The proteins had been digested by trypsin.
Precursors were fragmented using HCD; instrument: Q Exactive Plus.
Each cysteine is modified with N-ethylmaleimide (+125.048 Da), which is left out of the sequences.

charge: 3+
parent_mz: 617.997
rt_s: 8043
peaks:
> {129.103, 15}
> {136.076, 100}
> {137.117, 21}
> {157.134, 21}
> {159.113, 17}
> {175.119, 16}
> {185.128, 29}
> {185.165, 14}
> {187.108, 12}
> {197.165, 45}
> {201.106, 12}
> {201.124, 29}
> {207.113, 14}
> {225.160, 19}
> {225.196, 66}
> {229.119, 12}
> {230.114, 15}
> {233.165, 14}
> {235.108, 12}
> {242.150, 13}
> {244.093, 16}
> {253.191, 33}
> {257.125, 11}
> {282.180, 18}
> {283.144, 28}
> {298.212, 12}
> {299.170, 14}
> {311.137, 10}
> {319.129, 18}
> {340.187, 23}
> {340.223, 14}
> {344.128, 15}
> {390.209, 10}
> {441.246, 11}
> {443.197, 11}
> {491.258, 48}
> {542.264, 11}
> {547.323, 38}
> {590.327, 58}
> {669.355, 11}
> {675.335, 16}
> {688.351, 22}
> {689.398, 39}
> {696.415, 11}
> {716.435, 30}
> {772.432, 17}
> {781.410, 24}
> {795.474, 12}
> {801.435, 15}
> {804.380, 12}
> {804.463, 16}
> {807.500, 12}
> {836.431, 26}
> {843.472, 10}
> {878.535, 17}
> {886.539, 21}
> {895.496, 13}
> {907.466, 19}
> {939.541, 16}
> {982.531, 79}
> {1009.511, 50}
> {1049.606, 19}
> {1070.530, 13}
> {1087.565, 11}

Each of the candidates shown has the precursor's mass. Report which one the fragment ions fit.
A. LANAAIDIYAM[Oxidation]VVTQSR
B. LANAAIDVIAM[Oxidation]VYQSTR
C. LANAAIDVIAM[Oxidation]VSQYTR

Chosen: A (LANAAIDIYAM[Oxidation]VVTQSR). Compare the matched b and y ions: 12 for A, 6 for B and 5 for C.

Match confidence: 0.99
Peak identities:
- immonium Y, 136.076
- y5, 590.327
- y4, 491.258
- y6, 689.398
- b2, 185.128
- y7, 836.431
- a2, 157.134
- y8, 907.466
- y7-CH4SO, 772.432
- y1, 175.119
- b3, 299.170
- y9, 1070.530
- internal-ANA, 257.125
- b7, 669.355
- b5, 441.246
- y3, 390.209
- y8-CH4SO, 843.472